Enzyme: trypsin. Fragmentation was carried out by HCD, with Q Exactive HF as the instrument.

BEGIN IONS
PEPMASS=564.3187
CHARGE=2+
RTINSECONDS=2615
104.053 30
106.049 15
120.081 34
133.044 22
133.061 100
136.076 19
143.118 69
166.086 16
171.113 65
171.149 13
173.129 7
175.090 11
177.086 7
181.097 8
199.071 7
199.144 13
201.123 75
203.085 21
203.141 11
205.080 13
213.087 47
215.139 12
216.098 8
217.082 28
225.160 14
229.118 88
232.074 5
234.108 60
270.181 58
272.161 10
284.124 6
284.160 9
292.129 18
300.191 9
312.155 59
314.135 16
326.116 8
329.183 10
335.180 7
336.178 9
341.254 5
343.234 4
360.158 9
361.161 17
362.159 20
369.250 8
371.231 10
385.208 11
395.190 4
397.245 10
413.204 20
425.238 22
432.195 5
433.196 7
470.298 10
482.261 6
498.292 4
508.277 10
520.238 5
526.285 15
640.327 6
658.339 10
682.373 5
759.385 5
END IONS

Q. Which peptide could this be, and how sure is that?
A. GIVVTPDVLTN
How sure: very high, 99%

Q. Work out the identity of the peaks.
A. 133.061 y1; 234.108 y2; 658.339 y6; 759.385 y7; 171.113 b2; 270.181 b3; 369.250 b4; 470.298 b5; 682.373 b7; 216.098 y2-H2O; 217.082 y2-NH3; 329.183 y3-H2O; 640.327 y6-H2O; 143.118 a2; 341.254 a4; 300.191 internal VVT; 312.155 internal PDV; 314.135 internal TPD; 397.245 internal VVTP; 413.204 internal VTPD; 425.238 internal PDVL; 526.285 internal PDVLT

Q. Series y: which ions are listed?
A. y1, y2, y6 and y7.